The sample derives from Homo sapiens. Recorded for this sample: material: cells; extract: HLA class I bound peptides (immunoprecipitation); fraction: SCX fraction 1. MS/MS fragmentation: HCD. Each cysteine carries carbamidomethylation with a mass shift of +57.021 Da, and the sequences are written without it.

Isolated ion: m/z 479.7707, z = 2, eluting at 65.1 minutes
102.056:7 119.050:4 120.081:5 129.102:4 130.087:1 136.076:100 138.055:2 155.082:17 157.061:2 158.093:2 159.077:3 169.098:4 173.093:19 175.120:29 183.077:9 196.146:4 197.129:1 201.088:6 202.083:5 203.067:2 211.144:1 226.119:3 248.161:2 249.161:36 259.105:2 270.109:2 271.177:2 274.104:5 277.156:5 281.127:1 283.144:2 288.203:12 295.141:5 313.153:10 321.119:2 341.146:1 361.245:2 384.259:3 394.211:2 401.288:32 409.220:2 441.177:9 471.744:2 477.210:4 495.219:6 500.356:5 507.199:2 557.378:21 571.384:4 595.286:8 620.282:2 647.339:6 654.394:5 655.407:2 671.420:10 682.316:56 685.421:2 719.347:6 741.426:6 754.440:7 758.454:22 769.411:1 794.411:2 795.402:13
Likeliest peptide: Q[Deamidated]ASNGVLIR
Chance of being right: 0.99
Formula: C40H71N13O14; Monoisotopic mass: 957.5243 Da; Error: +2.6 ppm; Explained intensity: 36%; Bond coverage: 7 of 8; Source protein: Aminopeptidase N (ANPEP, P15144); Position in protein: 293-301; Species: Homo sapiens; Stretches of unproven order: Q1-A2
Matched peaks:
102.056: a1
158.093: y1-NH3
173.093: a2
175.120: y1
183.077: b2-H2O
201.088: b2
259.105: internal SNG
270.109: b3-H2O
271.177: y2-NH3
288.203: y2
384.259: y3-NH3
401.288: y3
441.177: b5-H2O
500.356: y4
557.378: y5
654.394: y6-NH3
671.420: y6
741.426: y7-NH3
758.454: y7